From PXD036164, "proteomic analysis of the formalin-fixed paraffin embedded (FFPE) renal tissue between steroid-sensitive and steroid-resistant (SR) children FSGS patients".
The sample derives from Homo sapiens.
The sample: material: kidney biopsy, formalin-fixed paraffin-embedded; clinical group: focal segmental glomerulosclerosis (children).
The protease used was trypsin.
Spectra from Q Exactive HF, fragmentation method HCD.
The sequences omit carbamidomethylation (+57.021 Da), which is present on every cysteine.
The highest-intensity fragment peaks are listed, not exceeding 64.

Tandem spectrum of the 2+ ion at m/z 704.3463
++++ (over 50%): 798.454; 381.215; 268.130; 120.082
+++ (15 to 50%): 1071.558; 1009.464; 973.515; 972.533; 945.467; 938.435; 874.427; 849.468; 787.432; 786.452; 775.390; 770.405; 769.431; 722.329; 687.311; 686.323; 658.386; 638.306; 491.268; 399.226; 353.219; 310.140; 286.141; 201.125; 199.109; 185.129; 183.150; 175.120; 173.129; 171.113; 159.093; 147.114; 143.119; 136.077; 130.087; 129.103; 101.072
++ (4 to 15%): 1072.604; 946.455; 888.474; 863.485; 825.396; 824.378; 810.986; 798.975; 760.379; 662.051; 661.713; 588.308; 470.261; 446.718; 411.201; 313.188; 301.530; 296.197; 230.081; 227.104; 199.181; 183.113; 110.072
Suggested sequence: [Formyl]-GISLANWM[Oxidation]CLAK
Certainty: 0.90
PTMs: formylation on the N-terminus and oxidation on M8
Cleavages seen: 8 of 11
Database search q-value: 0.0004
Measured neutral mass: 1406.678 Da
Order not fixed by the main ion series: G1-I2, C9-A11
Matched peaks: {"268.130": "b3-18", "381.215": "b4-18", "286.141": "b3", "159.093": "immonium W", "938.435": "y7", "147.114": "y1", "1009.464": "y8", "199.109": "b2", "945.467": "y8-64", "129.103": "y1-18", "171.113": "a2", "201.125": "y2-17", "399.226": "b4", "491.268": "y4", "874.427": "y7-64", "130.087": "y1-17", "638.306": "y5", "824.378": "y6", "470.261": "b5"}